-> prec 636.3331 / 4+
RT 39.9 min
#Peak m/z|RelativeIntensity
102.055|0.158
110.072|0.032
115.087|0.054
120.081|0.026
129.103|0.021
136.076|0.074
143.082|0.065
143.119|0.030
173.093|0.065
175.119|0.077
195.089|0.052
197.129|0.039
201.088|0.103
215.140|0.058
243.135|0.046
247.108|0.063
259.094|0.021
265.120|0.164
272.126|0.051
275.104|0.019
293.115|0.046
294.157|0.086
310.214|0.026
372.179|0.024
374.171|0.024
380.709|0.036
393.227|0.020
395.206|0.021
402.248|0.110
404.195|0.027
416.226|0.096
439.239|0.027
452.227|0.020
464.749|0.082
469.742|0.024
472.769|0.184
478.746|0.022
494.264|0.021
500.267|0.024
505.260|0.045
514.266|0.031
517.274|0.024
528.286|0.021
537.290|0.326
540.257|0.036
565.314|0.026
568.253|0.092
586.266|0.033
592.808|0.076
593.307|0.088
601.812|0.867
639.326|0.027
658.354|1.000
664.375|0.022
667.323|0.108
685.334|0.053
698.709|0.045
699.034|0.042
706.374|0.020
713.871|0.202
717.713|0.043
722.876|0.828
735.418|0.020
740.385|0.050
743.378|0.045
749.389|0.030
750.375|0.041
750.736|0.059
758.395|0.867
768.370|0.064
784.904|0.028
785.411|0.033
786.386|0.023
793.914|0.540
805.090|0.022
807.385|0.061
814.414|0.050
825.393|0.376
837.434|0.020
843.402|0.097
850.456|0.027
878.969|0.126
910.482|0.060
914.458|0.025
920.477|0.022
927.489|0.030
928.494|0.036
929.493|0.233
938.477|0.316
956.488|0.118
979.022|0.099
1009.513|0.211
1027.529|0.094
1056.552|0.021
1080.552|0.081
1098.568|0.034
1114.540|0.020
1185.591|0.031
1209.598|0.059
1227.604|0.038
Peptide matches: {"EYVGHVTGLAAEIEELASRDNLR": "99%"}
Theoretical neutral mass: 2541.2823 Da; Bond coverage: 20 of 22; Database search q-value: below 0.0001; From protein: Phosphoenolpyruvate synthase (DVU_1833, Q72B07); Species: Nitratidesulfovibrio vulgaris; Residues whose order the peaks leave open: S18-R19, N21-L22
Fragment assignments:
y1+: 175.119
y3+: 402.248
y4+: 517.274
y6++: 380.709
y7++: 416.226
y8++: 472.769
y9++: 537.290
y10++: 601.812
y11++: 658.354
y11+++: 439.239
y12++: 722.876
y13++: 758.395
y14++: 793.914
y15++: 850.456
y16++: 878.969
y17++: 929.493
y18++: 979.022
y19+++: 698.709
y20+++: 717.713
y21+++: 750.736
y22+++: 805.090
b2+: 293.115
b5+: 586.266
b6+: 685.334
b7+: 786.386
b8+: 843.402
b9+: 956.488
b9++: 478.746
b10+: 1027.529
b10++: 514.266
b11+: 1098.568
b12+: 1227.604
y6-NH3+: 743.378
y7-NH3+: 814.414
y9-NH3+: 1056.552
y9-H2O++: 528.286
y10-NH3+: 1185.591
y10-H2O++: 592.808
y12-H2O++: 713.871
y13-H2O++: 749.389
y14-H2O++: 784.904
y17-H2O++: 920.477
b2-H2O+: 275.104
b3-H2O+: 374.171
b5-H2O+: 568.253
b6-H2O+: 667.323
b7-H2O+: 768.370
b8-H2O+: 825.393
b9-H2O+: 938.477
b9-H2O++: 469.742
b10-H2O+: 1009.513
b10-H2O++: 505.260
b11-H2O+: 1080.552
b12-H2O+: 1209.598
a1+: 102.055
a2+: 265.120
a9+: 928.494
AA-CO internal: 115.087
AA internal: 143.082
AE-CO internal: 173.093
GH internal: 195.089
AE internal: 201.088
EI-CO internal: 215.140
EI internal: 243.135
EE internal: 259.094
AAE internal: 272.126
VGH internal: 294.157
EIE internal: 372.179
VGHV internal: 393.227
GHVT internal: 395.206
immonium H: 110.072
immonium Y: 136.076
y10-H2O++ 13C: 593.307
y14-H2O++ 13C: 785.411

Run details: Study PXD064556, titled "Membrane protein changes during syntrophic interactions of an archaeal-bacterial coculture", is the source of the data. The study covers Nitratidesulfovibrio vulgaris str. Hildenborough and Methanococcus maripaludis S2. Conditions of this sample: material: whole cells; medium: CCMA medium, anaerobic, 37 °C; time: stationary phase. Proteolytic enzyme: trypsin. Which instrument and fragmentation? Orbitrap Exploris 480 and HCD.